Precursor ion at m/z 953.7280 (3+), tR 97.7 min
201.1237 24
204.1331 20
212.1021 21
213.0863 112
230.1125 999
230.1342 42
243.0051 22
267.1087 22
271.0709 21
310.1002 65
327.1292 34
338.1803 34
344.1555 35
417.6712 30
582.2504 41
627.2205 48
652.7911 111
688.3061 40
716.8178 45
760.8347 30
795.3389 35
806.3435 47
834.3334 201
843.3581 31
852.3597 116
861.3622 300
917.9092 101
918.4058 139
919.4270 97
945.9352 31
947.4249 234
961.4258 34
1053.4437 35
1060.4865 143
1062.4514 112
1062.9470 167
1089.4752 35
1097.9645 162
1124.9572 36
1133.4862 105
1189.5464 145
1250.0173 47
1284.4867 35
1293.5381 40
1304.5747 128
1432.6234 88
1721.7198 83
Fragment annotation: 230.1125 = y2 +PN, 344.1555 = y3 +N, 201.1237 = b2 +LS, 338.1803 = b3 +H, 582.2504 = b5 +ED, 834.3334 = b7 +DH, 417.6712 = b7(2+), 947.4249 = b8 +I, 1189.5464 = b10 +LE, 1304.5747 = b11 +D, 652.7911 = b11(2+), 688.3061 = b12(2+) +A, 1432.6234 = b13 +G, 716.8178 = b13(2+), 1721.7198 = b16 +SSD, 861.3622 = b16(2+), 917.9092 = b17(2+) +I, 961.4258 = b18(2+) +S, 1062.4514 = b20(2+) +SD, 1097.9645 = b21(2+) +A, 1133.4862 = b22(2+) +A, 212.1021 = y2-H2O, 213.0863 = y2-NH3, 327.1292 = y3-NH3, 852.3597 = b16-H2O(2+), 1053.4437 = b20-H2O(2+), 806.3435 = a7, 919.4270 = a8, 267.1087 = internal HE, 918.4058 = b17(2+) 13C, 1062.9470 = b20(2+) 13C
Putative IDs:
#1 LSHEDDHILEDAGSSDISSDAAC(mmts)TNPN | 0.99
Modifications: methylthio (MMTS) blocking on C23; Theoretical neutral mass: 2858.1607 Da; Share of listed intensity explained: 85%; Bonds covered: 17 of 26; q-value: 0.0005; Taxon: Homo sapiens; Precursor neutral mass: 2858.162 Da; Cleavage: one end was not made by the enzyme; Order taken from the database: L1-S2, E4-D5, D6-H7, L9-E10, S14-D16, S19-D20, C23-T24, P26-N27

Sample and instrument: Sample source (organism): Homo sapiens. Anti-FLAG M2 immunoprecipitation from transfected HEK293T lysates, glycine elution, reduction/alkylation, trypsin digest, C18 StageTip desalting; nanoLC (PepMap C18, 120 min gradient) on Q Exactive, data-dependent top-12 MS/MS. Enzymatic digestion was performed using trypsin. Acquisition details: instrument Q Exactive, fragmentation HCD.